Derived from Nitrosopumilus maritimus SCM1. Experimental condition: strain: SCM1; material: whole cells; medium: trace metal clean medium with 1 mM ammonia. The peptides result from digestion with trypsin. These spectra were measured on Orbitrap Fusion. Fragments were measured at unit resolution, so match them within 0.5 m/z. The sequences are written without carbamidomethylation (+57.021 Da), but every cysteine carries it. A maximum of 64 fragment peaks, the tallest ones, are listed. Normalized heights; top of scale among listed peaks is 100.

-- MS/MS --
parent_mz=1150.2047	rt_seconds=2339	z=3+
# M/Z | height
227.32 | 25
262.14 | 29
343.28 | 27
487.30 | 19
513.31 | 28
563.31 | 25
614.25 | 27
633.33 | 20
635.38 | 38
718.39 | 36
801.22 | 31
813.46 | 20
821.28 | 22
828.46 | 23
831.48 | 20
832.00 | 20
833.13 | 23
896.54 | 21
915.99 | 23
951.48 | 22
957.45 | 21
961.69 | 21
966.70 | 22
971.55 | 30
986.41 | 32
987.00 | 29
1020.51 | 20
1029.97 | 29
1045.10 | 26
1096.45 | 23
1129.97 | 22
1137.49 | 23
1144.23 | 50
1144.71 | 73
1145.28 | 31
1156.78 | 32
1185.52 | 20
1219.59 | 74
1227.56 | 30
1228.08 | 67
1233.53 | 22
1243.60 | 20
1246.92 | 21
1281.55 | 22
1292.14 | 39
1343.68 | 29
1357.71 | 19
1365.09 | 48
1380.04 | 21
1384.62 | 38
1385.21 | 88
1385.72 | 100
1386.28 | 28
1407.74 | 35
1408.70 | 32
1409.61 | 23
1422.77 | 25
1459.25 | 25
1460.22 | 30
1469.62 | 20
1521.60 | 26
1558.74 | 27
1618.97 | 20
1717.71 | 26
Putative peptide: TSELTTSFKPVQDIAICGECGFKDEPFEDK (fairly confident, 90%)
Molecular formula: C150H230N36O53S2
Calculated mass: 3447.5850 Da
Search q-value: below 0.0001
Measured neutral mass: 3447.592 Da
Order taken from the database: T1-T5, F8-K9, P10-V11, Q12-I14, C17-E25, P26-F27, D29-K30
Peak labels: 262.14: y2+, 635.38: y5+, 1717.71: y14+, 915.99: y15++, 951.48: y16++, 1129.97: y19++, 1227.56: y21++, 1365.09: y23++, 1459.25: y25++, 633.33: b6+, 1618.97: b15+, 1407.74: b25++, 1020.51: b27+++, 1137.49: y9-NH3+, 1144.23: parent-H2O+++